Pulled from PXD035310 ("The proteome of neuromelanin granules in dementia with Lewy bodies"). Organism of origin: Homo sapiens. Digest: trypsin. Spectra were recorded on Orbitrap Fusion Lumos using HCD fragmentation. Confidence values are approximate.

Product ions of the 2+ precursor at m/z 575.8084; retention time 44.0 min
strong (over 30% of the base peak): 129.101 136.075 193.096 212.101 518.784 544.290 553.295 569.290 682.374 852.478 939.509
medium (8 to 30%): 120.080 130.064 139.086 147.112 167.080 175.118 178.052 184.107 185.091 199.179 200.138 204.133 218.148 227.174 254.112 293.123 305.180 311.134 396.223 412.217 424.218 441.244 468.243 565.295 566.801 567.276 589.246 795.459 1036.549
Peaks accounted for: y9 939.509, y6 682.374, y8 852.478, y10^2 518.784, y5 569.290, immonium Y 136.075, b2 212.101, y1-H2O 129.101, y3 305.180, y4 468.243, precursor-H2O^2 566.801, y2 204.133, y1 147.112, a2 184.107, y7 795.459, internal PS-H2O 167.080, internal PS 185.091, internal LL-CO 199.179, internal LL 227.174
Matches:
#1 [Carbamidomethyl]-GPSGLLTYTGK 75%
Neutral mass: 1149.602 Da